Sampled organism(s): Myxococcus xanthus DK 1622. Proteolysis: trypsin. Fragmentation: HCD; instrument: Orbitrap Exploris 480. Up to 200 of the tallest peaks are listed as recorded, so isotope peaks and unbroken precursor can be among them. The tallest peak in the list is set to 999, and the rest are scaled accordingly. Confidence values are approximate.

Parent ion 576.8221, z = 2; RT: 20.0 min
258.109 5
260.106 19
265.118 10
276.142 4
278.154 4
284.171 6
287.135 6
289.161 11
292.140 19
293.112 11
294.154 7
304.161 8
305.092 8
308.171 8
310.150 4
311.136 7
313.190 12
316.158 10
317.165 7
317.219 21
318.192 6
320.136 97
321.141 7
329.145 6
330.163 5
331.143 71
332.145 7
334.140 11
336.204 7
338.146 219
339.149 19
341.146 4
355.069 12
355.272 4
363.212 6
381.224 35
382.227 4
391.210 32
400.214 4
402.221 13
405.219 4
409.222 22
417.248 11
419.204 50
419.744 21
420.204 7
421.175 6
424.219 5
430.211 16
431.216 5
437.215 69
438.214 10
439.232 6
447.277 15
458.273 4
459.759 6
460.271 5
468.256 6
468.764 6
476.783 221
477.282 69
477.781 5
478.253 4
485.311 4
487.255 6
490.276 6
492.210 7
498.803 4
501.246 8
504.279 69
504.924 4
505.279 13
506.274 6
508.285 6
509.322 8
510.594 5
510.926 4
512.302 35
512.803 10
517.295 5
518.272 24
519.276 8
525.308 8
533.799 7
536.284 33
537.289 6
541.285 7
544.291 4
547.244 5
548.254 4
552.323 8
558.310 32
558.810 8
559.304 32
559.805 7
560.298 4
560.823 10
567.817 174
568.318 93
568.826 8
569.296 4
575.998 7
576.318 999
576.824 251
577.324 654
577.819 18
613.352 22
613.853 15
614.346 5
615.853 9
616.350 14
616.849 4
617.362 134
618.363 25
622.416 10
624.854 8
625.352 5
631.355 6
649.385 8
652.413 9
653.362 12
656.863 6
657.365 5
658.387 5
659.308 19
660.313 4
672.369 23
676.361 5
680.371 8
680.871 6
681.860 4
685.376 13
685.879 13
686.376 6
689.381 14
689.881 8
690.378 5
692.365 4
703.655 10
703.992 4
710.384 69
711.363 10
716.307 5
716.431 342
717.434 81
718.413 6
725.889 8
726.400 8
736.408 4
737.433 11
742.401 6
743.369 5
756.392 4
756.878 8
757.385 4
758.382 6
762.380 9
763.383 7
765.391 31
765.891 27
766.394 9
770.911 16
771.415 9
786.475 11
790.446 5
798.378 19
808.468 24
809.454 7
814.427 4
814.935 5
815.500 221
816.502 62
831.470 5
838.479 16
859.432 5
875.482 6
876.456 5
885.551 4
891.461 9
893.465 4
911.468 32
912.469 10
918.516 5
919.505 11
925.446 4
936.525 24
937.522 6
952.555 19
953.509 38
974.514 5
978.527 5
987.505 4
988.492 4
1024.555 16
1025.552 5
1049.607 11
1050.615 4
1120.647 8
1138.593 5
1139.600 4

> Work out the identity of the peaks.
287.14 y2-NH3
304.16 y2
308.17 int. AHV
310.15 a3
320.14 b3-H2O
321.14 b3-H2O iso1
336.20 int. HVV
338.15 b3
339.15 b3 iso1
409.22 a4
417.25 y3
419.20 b4-H2O
420.20 b4-H2O iso1
437.22 b4
476.78 y8²⁺
477.28 y8²⁺ iso1
477.78 y8²⁺ iso2
487.26 y4-NH3
504.28 y4
505.28 y4 iso1
508.29 a5
512.30 y9²⁺
512.80 y9²⁺ iso1
518.27 b5-H2O
519.28 b5-H2O iso1
536.28 b5
537.29 b5 iso1
567.82 prec-H2O²⁺
568.32 prec-H2O²⁺ iso1
576.82 prec²⁺
617.36 y5
618.36 y5 iso1
631.36 b6-H2O
716.43 y6
717.43 y6 iso1
815.50 y7
816.50 y7 iso1
831.47 b8-H2O
952.56 y8
978.53 b9

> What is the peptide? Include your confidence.
EAHVVLSLER
Estimated probability: 99%
Also possible: none

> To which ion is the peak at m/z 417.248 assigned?
You are looking at y3 at m/z 417.248, which corresponds to the last 3 residues (LER), charge 1+.

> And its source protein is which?
Ribosome hibernation promoting factor (yfiA, Q1DDE8), residues 36 to 45.

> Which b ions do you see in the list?
b3, b4, b5 and b9.